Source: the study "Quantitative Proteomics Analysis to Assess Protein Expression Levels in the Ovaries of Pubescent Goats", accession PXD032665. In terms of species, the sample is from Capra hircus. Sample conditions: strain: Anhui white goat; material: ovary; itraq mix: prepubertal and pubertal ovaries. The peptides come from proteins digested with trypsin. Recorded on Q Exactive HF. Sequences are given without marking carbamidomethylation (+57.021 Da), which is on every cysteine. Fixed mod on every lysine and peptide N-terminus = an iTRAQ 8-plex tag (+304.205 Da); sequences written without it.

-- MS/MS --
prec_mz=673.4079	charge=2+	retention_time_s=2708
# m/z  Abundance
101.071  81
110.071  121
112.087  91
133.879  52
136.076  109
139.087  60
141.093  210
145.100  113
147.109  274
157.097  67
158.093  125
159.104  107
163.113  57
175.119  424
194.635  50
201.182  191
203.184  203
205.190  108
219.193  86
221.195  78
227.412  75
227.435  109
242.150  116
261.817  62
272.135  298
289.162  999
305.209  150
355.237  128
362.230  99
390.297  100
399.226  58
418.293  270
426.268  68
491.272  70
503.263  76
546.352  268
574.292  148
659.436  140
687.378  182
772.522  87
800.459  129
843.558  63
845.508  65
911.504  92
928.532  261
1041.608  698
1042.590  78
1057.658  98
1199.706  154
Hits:
  IQILAVDNR (confidence 0.99)
Monoisotopic mass: 1344.8032 Da | Bonds covered: 7 of 8 | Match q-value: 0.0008
Matched peaks: 175.119 y1; 289.162 y2; 503.263 y4; 574.292 y5; 687.378 y6; 800.459 y7; 928.532 y8; 418.293 b1; 546.352 b2; 659.436 b3; 772.522 b4; 843.558 b5; 1057.658 b7; 158.093 y1-NH3; 272.135 y2-NH3; 911.504 y8-NH3; 390.297 a1; 242.150 int(QI); 399.226 int(LAVD); 426.268 int(QILA); 101.071 immonium Q; 112.087 immonium R-NH3